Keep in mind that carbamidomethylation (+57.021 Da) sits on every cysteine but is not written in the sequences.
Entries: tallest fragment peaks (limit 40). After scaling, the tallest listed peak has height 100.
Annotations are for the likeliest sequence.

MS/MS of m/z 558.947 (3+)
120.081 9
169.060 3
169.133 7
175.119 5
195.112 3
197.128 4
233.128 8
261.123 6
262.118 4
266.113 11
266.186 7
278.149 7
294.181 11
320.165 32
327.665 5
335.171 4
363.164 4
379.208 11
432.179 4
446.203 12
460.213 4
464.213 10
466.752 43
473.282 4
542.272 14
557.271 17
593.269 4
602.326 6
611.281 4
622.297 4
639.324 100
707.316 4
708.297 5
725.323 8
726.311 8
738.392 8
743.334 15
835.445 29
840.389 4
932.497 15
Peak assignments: 175.119: y1; 379.208: y3; 542.272: y4; 639.324: y5; 320.165: y5 2+; 738.392: y6; 835.445: y7; 932.497: y8; 466.752: y8 2+; 743.334: b7; 840.389: b8; 622.297: y5-NH3; 169.060: b2-H2O; 266.113: b3-H2O; 363.164: b4-H2O; 464.213: b5-H2O; 611.281: b6-H2O; 725.323: b7-H2O; 726.311: b7-NH3; 169.133: int. PV-CO; 195.112: int. PP; 197.128: int. PV; 233.128: int. PY-CO; 261.123: int. PY; 262.118: int. FN; 294.181: int. PPV; 557.271: int. PPTFN; 120.081: immonium F
Ranked matches:
1. EGPPTFNPPVPYFGR, 99%
PTMs: none
Share of listed intensity explained: 86%
Backbone bonds with an ion: 7 of 14
Protein match: Galectin-4 (LGALS4, P56470)
Measured neutral mass: 1673.819 Da
Residues whose order the peaks leave open: E1-N7, F13-G14

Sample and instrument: The biological material was derived from Homo sapiens. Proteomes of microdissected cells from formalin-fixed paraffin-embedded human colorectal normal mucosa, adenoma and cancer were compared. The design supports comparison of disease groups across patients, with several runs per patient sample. The sample: material: colorectal tissue, microdissected cells (FFPE); clinical group: normal mucosa. Tandem mass spectra were obtained by HCD.